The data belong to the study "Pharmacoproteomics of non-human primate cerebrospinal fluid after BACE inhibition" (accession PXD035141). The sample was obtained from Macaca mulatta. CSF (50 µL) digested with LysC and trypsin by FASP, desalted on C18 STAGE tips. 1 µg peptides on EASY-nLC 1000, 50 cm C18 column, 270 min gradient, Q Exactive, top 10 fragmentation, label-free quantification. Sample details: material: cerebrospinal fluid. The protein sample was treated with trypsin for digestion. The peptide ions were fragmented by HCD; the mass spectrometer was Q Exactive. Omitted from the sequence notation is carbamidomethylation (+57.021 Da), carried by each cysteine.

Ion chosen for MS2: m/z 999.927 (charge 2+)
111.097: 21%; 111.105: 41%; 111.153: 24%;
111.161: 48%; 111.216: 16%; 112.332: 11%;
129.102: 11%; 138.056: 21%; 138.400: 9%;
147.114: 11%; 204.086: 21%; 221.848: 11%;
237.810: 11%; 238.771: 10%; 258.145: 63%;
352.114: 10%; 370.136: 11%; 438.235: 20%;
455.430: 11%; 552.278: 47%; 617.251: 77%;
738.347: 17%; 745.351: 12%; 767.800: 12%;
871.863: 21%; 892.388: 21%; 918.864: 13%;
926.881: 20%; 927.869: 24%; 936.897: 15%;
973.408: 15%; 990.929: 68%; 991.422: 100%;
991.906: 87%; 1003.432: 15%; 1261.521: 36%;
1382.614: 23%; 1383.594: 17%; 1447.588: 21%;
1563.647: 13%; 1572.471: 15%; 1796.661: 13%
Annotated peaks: [(147.114, "y1 +K"), (438.235, "y3 +YQ"), (552.278, "y4 +N"), (738.347, "y6 +GE"), (1382.614, "y11"), (617.251, "b5"), (745.351, "b6 +K"), (1003.432, "b8 +EE"), (1261.521, "b10 +EE"), (1447.588, "b12 +GE"), (926.881, "b15(2+) +NYQ"), (129.102, "y1-18"), (258.145, "y2-17"), (990.929, "parent-18(2+)"), (991.422, "parent-17(2+)")]
Putative IDs: {"SEREDKEEEEGENYQK": "fairly confident, 90%"}
Modified residues: none | Elemental formula: C80H123N23O37 | Intensity explained: 50% | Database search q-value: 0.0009 | Residues the ladder does not order: S1-D5, G11-E12, Y14-Q15